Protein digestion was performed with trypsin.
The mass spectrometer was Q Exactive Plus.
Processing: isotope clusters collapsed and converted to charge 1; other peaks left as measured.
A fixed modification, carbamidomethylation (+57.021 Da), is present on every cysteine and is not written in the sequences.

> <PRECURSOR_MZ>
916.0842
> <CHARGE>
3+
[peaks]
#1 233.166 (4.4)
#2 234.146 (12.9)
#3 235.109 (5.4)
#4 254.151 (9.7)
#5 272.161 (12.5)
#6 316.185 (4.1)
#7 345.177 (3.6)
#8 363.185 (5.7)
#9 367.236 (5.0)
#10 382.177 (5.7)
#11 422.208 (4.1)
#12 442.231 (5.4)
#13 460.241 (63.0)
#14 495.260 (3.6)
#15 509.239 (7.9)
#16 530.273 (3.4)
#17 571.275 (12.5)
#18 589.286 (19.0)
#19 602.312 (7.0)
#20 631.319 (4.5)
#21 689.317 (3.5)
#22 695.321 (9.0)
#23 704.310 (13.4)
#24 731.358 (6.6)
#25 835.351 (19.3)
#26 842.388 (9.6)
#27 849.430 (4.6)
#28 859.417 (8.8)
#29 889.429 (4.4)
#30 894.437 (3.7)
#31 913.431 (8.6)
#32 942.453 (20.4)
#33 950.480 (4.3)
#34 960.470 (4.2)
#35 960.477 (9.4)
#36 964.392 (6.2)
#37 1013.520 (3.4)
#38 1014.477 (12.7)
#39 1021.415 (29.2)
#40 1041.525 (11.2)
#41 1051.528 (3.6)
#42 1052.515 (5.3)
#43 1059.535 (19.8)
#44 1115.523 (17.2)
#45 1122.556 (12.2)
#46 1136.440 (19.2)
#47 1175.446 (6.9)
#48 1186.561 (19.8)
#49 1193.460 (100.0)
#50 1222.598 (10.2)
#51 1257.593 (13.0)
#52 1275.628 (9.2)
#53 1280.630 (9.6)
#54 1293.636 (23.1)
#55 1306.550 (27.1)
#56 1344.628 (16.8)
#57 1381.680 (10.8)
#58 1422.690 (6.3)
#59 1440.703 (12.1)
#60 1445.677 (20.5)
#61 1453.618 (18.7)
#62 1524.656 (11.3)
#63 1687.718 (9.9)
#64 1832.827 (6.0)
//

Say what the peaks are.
[(234.146, "y2"), (363.185, "y3"), (460.241, "y4"), (589.286, "y5"), (704.310, "y6"), (835.351, "y7"), (964.392, "y8"), (1021.415, "y9"), (1136.440, "y10"), (1193.460, "y11"), (1306.550, "y12"), (1453.618, "y13"), (1524.656, "y14"), (1687.718, "y15"), (602.312, "b6"), (731.358, "b7"), (859.417, "b8"), (960.470, "b9"), (1059.535, "b10"), (530.273, "b10(2+)"), (1222.598, "b11"), (1293.636, "b12"), (1440.703, "b13"), (345.177, "y3-H2O"), (442.231, "y4-H2O"), (571.275, "y5-H2O"), (1175.446, "y11-H2O"), (842.388, "b8-NH3"), (942.453, "b9-H2O"), (1041.525, "b10-H2O"), (1275.628, "b12-H2O"), (1422.690, "b13-H2O"), (235.109, "int YA"), (382.177, "int YAF"), (495.260, "int YAFL")]

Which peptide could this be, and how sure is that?
  GLKDTSEQTVYAFLGDGEMDEPESK, almost certain

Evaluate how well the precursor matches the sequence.
Calc. m/z 916.0849, error -0.7 ppm.

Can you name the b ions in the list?
b6, b7, b8, b9, b10, b11, b12 and b13.

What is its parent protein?
Pyruvate dehydrogenase E1 component (aceE, A0A330GE00), residues 216 to 240 (shared; other genes: 1).

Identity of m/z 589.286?
The annotation at m/z 589.286 is y5, which stands for the last 5 residues (EPESK), charge 1+.